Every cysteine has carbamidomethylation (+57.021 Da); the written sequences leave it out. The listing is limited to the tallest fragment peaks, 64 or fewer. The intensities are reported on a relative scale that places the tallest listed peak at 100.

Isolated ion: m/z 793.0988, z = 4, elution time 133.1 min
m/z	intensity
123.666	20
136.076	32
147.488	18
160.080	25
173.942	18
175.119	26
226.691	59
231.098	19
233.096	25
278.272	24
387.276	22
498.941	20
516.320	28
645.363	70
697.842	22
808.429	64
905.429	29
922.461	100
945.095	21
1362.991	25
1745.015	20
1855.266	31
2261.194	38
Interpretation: MTEEEVEM(ox)LVAGHEDSNGCINYEELVR, probable
Modified residues: oxidation on M8 | Molecular formula: C130H205N35O51S3 | Error: -0.8 ppm | Bonds covered: 7 of 26 | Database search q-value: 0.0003 | Order not fixed by the main ion series: M1-T2, E3-I20, L25-V26
Annotated peaks:
136.076  Y immonium
175.119  y1
231.098  int TE
233.096  b2
387.276  y3
516.320  y4
645.363  y5
808.429  y6
905.429  y7-NH3
922.461  y7

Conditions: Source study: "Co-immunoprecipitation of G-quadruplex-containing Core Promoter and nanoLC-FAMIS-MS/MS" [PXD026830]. Sample source (organism): Homo sapiens. Digest: trypsin. For these measurements the instrument was Orbitrap Exploris 480 and fragmentation was done by HCD.